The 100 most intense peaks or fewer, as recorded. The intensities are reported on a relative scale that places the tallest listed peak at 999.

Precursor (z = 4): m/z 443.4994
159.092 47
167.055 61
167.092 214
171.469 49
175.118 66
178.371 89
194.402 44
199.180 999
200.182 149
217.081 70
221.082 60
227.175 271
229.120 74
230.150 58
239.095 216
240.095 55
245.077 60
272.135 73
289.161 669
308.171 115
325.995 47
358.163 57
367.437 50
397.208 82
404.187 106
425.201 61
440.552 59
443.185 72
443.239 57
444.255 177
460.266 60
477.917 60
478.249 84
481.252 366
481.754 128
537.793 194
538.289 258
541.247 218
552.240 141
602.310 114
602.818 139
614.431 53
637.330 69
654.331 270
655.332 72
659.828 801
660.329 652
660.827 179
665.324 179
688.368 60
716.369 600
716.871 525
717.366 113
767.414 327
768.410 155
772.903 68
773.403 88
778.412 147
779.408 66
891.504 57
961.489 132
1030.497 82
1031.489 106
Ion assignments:
175.118,y1 +R
289.161,y2 +N
404.187,y3 +D
541.247,y4 +H
654.331,y5 +L
767.414,y6 +L
961.489,y7 +H(cam)
481.252,y7++
537.793,y8++ +I
602.310,y9++ +E
659.828,y10++ +D
716.369,y11++ +I
477.917,y11+++
227.175,b2 +LL
272.135,y2-NH3
199.180,a2
217.081,int DE-CO
229.120,int ID
245.077,int DE
308.171,int IH(cam)
552.240,int DEIH(cam)
200.182,a2 isotope
478.249,y11+++ isotope
481.754,y7++ isotope
655.332,y5 isotope
660.329,y10++ isotope
660.827,y10++ 2nd isotope
716.871,y11++ isotope
717.366,y11++ 2nd isotope
Shortlist: {"LLIIDEIH(cam)LLHDNR": 0.90}
Mods: carbamidomethylation on H8 | Intensity explained: 71% | Backbone bonds with an ion: 12 of 13 | Precursor neutral mass: 1769.968 Da

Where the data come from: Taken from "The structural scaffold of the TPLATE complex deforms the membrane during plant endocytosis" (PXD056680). Sample: Arabidopsis thaliana. Digestion protease: trypsin.